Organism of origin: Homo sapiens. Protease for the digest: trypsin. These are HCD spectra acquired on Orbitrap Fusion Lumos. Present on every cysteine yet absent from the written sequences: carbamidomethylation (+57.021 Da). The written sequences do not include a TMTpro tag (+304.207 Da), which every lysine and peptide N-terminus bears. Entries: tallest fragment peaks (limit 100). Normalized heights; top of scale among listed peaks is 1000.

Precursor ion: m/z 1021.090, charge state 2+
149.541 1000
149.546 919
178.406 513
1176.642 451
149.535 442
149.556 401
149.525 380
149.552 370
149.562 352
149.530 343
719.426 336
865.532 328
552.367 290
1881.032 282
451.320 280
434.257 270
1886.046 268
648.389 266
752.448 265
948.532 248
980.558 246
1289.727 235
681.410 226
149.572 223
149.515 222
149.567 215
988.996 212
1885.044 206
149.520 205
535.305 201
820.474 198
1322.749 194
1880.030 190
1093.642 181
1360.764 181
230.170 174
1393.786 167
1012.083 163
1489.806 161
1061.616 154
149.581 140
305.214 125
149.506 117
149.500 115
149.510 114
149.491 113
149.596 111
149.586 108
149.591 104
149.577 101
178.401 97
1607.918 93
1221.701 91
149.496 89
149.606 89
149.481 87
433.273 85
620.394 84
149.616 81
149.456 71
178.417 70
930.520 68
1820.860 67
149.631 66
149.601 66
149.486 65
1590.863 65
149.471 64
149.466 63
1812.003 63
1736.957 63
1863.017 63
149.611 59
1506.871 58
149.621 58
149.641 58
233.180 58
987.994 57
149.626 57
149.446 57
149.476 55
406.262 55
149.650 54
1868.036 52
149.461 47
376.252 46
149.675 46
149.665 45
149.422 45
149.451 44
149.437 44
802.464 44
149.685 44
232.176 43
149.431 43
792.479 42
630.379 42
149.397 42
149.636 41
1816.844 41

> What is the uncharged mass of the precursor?
Mass (neutral) 2040.165 Da, computed as (m/z − 1.00728) × 2.

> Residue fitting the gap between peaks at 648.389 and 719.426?
Between the peaks lies a gap of 71.037, matching alanine (A), for which the residue mass is 71.037.

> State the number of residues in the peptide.
It has 13 residues.

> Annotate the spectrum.
whole tag	305.214
a1+	406.262
b1+	434.257
y1+	451.320
b2+	535.305
y2+	552.367
a3+	620.394
b3-H2O+	630.379
b3+	648.389
y3+	681.410
b4+	719.426
y4+	752.448
a5+	792.479
b5-H2O+	802.464
b5+	820.474
y5+	865.532
b6-H2O+	930.520
b6+	948.532
y6+	980.558
precursor-H2O++	1012.083
b7+	1061.616
y7+	1093.642
b8+	1176.642
y8+	1221.701
b9+	1289.727
y9+	1322.749
b10+	1360.764
y10+	1393.786
b11+	1489.806
y11+	1506.871
b12+	1590.863
y12+	1607.918

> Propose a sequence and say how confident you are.
ETLATQLDLAETK
Confidence: confident

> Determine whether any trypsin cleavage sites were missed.
None present.

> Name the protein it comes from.
Rho-associated protein kinase 1 (ROCK1, Q13464), residues 886 to 898.